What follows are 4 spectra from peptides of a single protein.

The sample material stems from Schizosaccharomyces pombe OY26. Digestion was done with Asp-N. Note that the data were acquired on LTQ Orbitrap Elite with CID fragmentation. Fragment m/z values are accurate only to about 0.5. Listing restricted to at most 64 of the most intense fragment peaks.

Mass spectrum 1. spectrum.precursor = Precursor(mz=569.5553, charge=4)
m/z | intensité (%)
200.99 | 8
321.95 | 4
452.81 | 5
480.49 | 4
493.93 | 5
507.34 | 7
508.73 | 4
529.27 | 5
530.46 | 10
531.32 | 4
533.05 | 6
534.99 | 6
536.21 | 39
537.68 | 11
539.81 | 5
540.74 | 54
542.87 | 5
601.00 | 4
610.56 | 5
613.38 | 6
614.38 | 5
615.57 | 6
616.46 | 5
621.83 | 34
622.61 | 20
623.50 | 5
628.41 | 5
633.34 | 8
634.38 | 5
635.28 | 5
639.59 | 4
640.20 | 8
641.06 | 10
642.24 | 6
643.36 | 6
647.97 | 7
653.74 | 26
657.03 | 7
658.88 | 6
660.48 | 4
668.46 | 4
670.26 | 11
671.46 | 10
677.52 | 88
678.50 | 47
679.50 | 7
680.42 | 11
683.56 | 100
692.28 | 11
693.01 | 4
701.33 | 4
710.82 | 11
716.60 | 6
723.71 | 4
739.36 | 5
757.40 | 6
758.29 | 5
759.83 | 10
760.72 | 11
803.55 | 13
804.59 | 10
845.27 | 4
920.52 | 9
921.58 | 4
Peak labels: 633.34 y5; 845.27 y7; 621.83 y10^2+; 759.83 y12^2+; 803.55 y13^2+; 536.21 y13^3+; 670.26 b6; 757.40 b7; 920.52 b8; 710.82 b18^3+; 739.36 b7-H2O; 921.58 b8 iso1
Interpretation: DIERGVSYLKLRPDRVAC[+57.0215]Q - 0.99

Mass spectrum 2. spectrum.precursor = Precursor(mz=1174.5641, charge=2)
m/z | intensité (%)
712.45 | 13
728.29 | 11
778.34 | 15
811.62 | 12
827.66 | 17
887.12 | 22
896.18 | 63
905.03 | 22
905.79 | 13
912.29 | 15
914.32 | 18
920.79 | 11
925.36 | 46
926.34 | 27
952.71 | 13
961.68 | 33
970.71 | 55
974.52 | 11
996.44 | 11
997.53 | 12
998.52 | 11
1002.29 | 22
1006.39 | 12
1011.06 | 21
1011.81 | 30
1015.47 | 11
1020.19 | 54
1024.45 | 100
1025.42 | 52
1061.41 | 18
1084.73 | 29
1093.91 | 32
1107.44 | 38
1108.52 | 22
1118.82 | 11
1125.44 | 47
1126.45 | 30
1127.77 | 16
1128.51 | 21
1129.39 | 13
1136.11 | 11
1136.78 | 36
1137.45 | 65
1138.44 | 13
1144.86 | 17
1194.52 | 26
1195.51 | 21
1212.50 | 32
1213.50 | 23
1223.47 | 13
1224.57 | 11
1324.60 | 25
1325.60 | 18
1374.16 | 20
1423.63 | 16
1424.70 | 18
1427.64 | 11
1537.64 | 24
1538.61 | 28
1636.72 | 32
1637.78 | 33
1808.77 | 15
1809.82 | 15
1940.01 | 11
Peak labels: 1223.47 y12; 1324.60 y13; 1423.63 y14; 778.34 b8; 925.36 b9; 1024.45 b10; 1125.44 b11; 1212.50 b12; 1424.70 b14; 1537.64 b15; 1636.72 b16; 1808.77 b18; 905.03 b18^2+; 1940.01 b19; 970.71 b19^2+; 1020.19 b20^2+; 1137.45 b22^2+; 1006.39 b10-H2O; 1107.44 b11-H2O; 1194.52 b12-H2O; 996.44 a10; 926.34 b9 iso1; 1025.42 b10 iso1; 1108.52 b11-H2O iso1; 1126.45 b11 iso1; 1213.50 b12 iso1; 1224.57 y12 iso1; 1325.60 y13 iso1; 1538.61 b15 iso1; 1637.78 b16 iso1; 1809.82 b18 iso1
Interpretation: DANPATHAFVTSPDIVTAMVFSG - 0.99

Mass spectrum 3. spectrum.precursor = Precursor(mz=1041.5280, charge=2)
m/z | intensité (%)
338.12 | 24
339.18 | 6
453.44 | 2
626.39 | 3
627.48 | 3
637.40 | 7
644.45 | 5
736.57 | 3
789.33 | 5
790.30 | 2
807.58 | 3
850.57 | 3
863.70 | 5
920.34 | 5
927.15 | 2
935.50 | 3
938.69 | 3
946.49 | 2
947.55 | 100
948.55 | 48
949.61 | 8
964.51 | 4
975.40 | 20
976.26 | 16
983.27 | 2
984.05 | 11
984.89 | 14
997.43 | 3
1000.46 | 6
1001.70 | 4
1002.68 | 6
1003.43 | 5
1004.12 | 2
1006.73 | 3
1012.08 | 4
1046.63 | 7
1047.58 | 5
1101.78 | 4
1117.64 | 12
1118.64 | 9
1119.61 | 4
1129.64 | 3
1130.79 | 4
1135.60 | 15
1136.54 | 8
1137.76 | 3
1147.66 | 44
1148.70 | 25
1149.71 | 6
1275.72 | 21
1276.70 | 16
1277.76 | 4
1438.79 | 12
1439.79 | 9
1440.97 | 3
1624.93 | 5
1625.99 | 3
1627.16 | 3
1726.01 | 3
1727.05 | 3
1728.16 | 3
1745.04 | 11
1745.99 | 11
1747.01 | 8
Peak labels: 338.12 y2; 637.40 y5; 736.57 y6; 850.57 y7; 947.55 y8; 1046.63 y9; 1147.66 y10; 1275.72 y11; 1438.79 y12; 1624.93 y14; 1726.01 y15; 863.70 y15^2+; 984.05 y17^2+; 644.45 b6; 935.50 b8; 1135.60 b10; 1745.04 b16; 1129.64 y10-H2O; 626.39 b6-H2O; 789.33 b7-H2O; 1117.64 b10-H2O; 1727.05 b16-H2O; 948.55 y8 iso1; 1047.58 y9 iso1; 1118.64 b10-H2O iso1; 1136.54 b10 iso1; 1148.70 y10 iso1; 1276.70 y11 iso1; 1439.79 y12 iso1; 1625.99 y14 iso1; 1728.16 b16-H2O iso1; 1745.99 b16 iso1
Interpretation: DQLTGEYKTVPNVAIDYR - 0.99

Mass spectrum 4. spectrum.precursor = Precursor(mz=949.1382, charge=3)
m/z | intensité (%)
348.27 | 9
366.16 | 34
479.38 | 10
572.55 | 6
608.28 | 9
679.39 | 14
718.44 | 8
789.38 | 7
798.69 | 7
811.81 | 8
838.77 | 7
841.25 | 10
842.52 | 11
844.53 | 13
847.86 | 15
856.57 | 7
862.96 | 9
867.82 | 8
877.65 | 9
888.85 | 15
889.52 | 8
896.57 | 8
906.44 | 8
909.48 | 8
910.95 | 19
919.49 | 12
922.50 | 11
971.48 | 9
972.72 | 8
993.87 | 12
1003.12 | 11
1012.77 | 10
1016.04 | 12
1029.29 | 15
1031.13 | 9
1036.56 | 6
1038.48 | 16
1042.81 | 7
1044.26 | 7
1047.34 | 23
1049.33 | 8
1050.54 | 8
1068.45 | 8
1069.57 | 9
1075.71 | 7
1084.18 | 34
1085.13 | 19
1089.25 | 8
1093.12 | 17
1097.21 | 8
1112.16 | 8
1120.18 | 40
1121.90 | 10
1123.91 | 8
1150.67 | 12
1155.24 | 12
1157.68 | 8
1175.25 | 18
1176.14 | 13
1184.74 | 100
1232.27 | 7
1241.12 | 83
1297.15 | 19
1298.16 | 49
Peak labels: 718.44 y12^2+; 909.48 y16^2+; 1084.18 y19^2+; 1297.15 y23^2+; 910.95 y24^3+; 366.16 b3; 608.28 b5; 679.39 b6; 842.52 b7; 971.48 b8; 1047.34 b19^2+; 1175.25 y21-H2O^2+; 479.38 b4 or y12^3+
Interpretation: DHLIEAYEGGPIDLERANVTNKEVY - 0.99

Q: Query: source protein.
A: Aconitate hydratase, mitochondrial (SPAC24C9.06c, O13966).

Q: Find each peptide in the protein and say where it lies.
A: DIERGVSYLKLRPDRVACQ (88-106), DHLIEAYEGGPIDLERANVTNKEVY (134-158), DANPATHAFVTSPDIVTAMVFSG (488-510), DQLTGEYKTVPNVAIDYR (640-657).

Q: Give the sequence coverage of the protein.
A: The sequence coverage is 85 of 789 residues, equal to 11%.